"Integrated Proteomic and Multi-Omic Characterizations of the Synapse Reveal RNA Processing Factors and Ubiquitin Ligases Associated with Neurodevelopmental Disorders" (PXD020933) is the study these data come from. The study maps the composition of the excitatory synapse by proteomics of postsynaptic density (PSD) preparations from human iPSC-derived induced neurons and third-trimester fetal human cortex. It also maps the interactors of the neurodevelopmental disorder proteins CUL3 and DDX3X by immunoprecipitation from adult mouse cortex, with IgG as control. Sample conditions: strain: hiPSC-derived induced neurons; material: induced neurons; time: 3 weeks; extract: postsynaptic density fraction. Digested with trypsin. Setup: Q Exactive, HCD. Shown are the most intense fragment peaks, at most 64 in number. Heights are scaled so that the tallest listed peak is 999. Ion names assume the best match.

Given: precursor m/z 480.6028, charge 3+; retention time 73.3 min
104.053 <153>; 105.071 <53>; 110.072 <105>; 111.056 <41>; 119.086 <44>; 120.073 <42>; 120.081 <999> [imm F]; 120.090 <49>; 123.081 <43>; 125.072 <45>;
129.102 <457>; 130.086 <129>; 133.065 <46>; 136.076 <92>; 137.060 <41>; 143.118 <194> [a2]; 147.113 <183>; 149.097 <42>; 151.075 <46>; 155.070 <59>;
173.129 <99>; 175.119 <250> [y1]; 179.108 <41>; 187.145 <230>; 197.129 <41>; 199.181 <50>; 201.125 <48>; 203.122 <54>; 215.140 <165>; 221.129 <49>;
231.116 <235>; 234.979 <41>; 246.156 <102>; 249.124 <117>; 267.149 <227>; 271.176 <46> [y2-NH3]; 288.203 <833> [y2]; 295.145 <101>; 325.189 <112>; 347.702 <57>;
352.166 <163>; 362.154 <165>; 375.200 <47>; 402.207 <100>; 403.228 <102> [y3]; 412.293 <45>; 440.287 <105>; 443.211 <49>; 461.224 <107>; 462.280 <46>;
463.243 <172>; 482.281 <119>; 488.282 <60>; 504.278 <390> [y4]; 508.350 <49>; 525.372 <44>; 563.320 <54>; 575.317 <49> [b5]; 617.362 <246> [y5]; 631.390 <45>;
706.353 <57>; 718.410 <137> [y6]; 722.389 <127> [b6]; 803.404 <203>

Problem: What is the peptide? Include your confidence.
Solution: GLKEFFTLTDLR, 0.99

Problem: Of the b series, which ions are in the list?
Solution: b5 and b6.

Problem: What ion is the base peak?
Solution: Ion imm F is the peak at m/z 120.081: the immonium ion of phenylalanine.